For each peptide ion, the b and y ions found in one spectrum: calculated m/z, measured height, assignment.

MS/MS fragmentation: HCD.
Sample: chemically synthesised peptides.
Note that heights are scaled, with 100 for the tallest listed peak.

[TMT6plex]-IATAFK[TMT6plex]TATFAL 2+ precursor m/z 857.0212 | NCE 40
132.102 3 y1+
203.139 4 y2+
343.254 100 b1+
414.291 62 b2+
515.339 52 b3+
545.855 35 b6++
586.376 48 b4+
596.379 42 b7++
631.897 40 b8++
682.421 44 b9++
733.445 34 b5+
755.955 13 b10++
791.474 7 b11++
980.598 8 y7+
1090.703 4 b6+
1127.666 4 y8+
1198.703 4 y9+
1299.751 2 y10+
1370.788 6 y11+

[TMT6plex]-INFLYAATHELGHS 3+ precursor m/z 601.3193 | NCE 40
106.050 1 y1+
207.111 4 y4++
243.109 11 y2+
300.130 8 y3+
340.162 6 y6++
343.254 14 b1+
413.214 12 y4+
457.297 62 b2+
542.257 8 y5+
543.254 3 y10++
604.366 100 b3+
630.851 2 b9++
679.316 9 y6+
695.372 7 b10++
717.450 65 b4+
780.363 4 y7+
851.401 4 y8+
880.513 23 b5+
922.438 5 y9+
951.550 8 b6+
1022.587 7 b7+
1085.501 3 y10+
1123.635 3 b8+

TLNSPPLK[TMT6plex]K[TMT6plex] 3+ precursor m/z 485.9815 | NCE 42
215.139 34 b2+
329.182 8 b3+
367.270 8 y2++
376.276 68 y1+
423.812 17 y3++
472.339 100 y4++
520.865 74 y5++
564.381 22 y6++
621.403 9 y7++
733.534 7 y2+
943.670 16 y4+

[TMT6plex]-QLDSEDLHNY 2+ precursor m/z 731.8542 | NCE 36
296.124 2 y2+
358.229 8 b1+
433.183 6 y3+
471.313 5 b2+
546.267 1 y4+
584.296 5 b8++
586.340 18 b3+
641.317 3 b9++
673.372 4 b4+
802.414 7 b5+
917.441 100 b6+
1030.525 37 b7+

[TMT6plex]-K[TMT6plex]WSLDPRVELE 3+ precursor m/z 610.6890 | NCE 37
148.060 3 y1+
261.145 2 y2+
294.218 6 b1++
387.257 3 b2++
430.773 9 b3++
487.315 5 b4++
544.829 100 b5++
587.428 1 b1+
742.409 53 y6+

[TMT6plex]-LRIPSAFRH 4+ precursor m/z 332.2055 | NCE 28
156.077 69 y1+
230.127 10 y3++
238.794 2 y6+++
250.181 100 b2++
265.645 6 y4++
306.723 67 b3++
309.161 3 y5++
312.178 31 y2+
343.254 11 b1+
355.250 5 b4++
357.688 13 y6++
390.915 43 b8+++
398.766 73 b5++
414.230 1 y7++
434.284 30 b6++
459.246 64 y3+
492.280 3 y8++
499.355 6 b2+
507.819 16 b7++
530.283 34 y4+
617.315 32 y5+
714.368 6 y6+
796.524 4 b5+
867.561 4 b6+

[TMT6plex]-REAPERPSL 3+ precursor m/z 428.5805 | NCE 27
132.102 28 y1+
193.639 42 b1++
219.134 7 y2+
258.161 98 b2++
293.679 60 b3++
316.187 40 y3+
349.695 79 y6++
385.214 39 y7++
406.727 51 b5++
472.288 24 y4+
484.777 48 b6++
601.330 27 y5+
698.383 100 y6+
769.420 36 y7+
898.463 10 y8+

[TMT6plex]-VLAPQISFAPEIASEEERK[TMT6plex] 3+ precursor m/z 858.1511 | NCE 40
266.692 4 y2++
329.239 61 b1+
331.213 3 y3++
376.276 18 y1+
395.735 2 y4++
442.323 69 b2+
503.772 1 y6++
513.360 100 b3+
532.377 9 y2+
539.291 2 y7++
595.833 6 y8++
610.413 3 b4+
661.419 10 y3+
708.880 16 y10++
738.471 44 b5+
744.399 5 y11++
790.462 6 y4+
817.933 2 y12++
851.555 7 b6+
861.449 3 y13++
917.991 1 y14++
919.505 3 y5+
938.587 10 b7+
1006.537 8 y6+
1030.547 5 y16++
1077.574 12 y7+
1085.656 3 b8+
1156.693 3 b9+
1190.658 10 y8+
1319.700 4 y9+
1416.753 48 y10+
1487.790 12 y11+
1634.859 7 y12+
1721.891 11 y13+
1834.975 4 y14+
1963.033 1 y15+

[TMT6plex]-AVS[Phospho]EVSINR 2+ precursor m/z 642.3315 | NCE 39
175.119 100 y1+
289.162 14 y2+
301.207 75 b1+
400.276 28 b2+
402.246 8 y3+
489.278 22 y4+
588.346 39 y5+
717.389 14 y6+